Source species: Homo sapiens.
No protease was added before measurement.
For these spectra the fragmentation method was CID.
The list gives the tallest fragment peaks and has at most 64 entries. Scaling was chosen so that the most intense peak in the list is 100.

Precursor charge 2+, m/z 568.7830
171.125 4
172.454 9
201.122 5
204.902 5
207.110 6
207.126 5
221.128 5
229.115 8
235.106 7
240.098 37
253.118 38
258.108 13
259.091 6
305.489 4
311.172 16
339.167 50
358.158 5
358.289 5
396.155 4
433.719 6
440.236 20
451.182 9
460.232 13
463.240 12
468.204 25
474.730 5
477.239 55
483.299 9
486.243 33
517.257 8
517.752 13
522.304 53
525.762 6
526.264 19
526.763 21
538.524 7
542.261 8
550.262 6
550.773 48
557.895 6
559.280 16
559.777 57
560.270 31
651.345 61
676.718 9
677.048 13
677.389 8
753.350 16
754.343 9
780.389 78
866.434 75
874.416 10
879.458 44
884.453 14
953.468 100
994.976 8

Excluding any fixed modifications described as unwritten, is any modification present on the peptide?
Negative.

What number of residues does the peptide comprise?
9 residues long.

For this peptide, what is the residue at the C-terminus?
Phenylalanine [F].

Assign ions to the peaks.
201.122  internal LS
235.106  y2-H2O
240.098  b2-H2O
253.118  y2
258.108  b2
259.091  internal EE
339.167  b3-H2O
433.719  b7-H2O²⁺
440.236  y7²⁺
468.204  b4-H2O
477.239  b8-H2O²⁺
486.243  b8²⁺
522.304  y4
559.777  parent-H2O²⁺
560.270  parent-NH3²⁺
651.345  y5
753.350  b6-H2O
754.343  b6-NH3
780.389  y6
866.434  b7-H2O
879.458  y7
884.453  b7
953.468  b8-H2O

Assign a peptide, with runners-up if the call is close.
EQVEERLSF (0.99)

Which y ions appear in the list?
y2, y4, y5, y6 and y7.

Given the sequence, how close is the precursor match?
The calculated value is m/z 568.7828, and the resulting error is +0.4 ppm.

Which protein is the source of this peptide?
Nucleolar protein 56 (NOP56, O00567), residues 399 to 407.

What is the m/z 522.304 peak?
Identity of m/z 522.304: y4 - the last 4 residues (RLSF), charge 1+.